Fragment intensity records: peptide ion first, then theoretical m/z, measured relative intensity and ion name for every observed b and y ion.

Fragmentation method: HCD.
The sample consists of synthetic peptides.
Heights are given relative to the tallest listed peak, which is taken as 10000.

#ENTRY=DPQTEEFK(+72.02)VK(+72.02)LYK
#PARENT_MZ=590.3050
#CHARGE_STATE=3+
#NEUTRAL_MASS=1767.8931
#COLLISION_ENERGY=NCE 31
722.445 Th, 10000 = y5
147.113 Th, 6958 = y1
623.376 Th, 6724 = y4
700.278 Th, 4431 = b6
310.176 Th, 4019 = y2
423.260 Th, 2974 = y3
847.347 Th, 2942 = b7
922.561 Th, 1765 = y6
341.146 Th, 1700 = b3
442.193 Th, 1584 = b4
571.236 Th, 1261 = b5
461.784 Th, 1091 = y6 2+
1047.463 Th, 1046 = b8
213.087 Th, 760 = b2
361.726 Th, 723 = y5 2+
1069.629 Th, 679 = y7
1146.531 Th, 589 = b9
312.192 Th, 387 = y4 2+
1327.714 Th, 196 = y9
524.235 Th, 86 = b8 2+
535.318 Th, 56 = y7 2+

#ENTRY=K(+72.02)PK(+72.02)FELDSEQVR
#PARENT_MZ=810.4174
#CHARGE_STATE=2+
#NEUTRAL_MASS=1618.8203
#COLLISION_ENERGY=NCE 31
498.292 Th, 10000 = b3
175.119 Th, 9206 = y1
298.176 Th, 7996 = b2
618.321 Th, 5263 = y5
710.359 Th, 4857 = y11 2+
1122.543 Th, 4088 = y9
733.348 Th, 3479 = y6
887.487 Th, 3338 = b6
402.246 Th, 3229 = y3
274.187 Th, 3225 = y2
774.403 Th, 2595 = b5
645.361 Th, 2049 = b4
975.474 Th, 1761 = y8
846.432 Th, 1604 = y7
531.289 Th, 1422 = y4
444.247 Th, 845 = b6 2+
1002.514 Th, 379 = b7
545.277 Th, 344 = b8 2+
1322.659 Th, 195 = y10

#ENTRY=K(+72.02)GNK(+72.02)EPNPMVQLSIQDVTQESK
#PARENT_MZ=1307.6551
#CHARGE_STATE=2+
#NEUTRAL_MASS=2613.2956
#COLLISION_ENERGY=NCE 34
372.188 Th, 10000 = b3
572.304 Th, 8130 = b4
701.346 Th, 8086 = b5
1134.564 Th, 6743 = y10
592.294 Th, 6250 = y5
1913.964 Th, 5449 = y17
1702.868 Th, 5234 = y15
1247.648 Th, 4153 = y11
1375.706 Th, 3943 = y12
806.389 Th, 3723 = y7
934.448 Th, 3564 = y8
691.362 Th, 3013 = y6
1047.532 Th, 2756 = y9
912.442 Th, 2231 = b7
258.145 Th, 2201 = b2
1474.775 Th, 2164 = y13
234.145 Th, 1791 = y2
491.246 Th, 1210 = y4
147.113 Th, 1055 = y1
363.187 Th, 923 = y3
1816.911 Th, 805 = y16
1239.604 Th, 776 = b10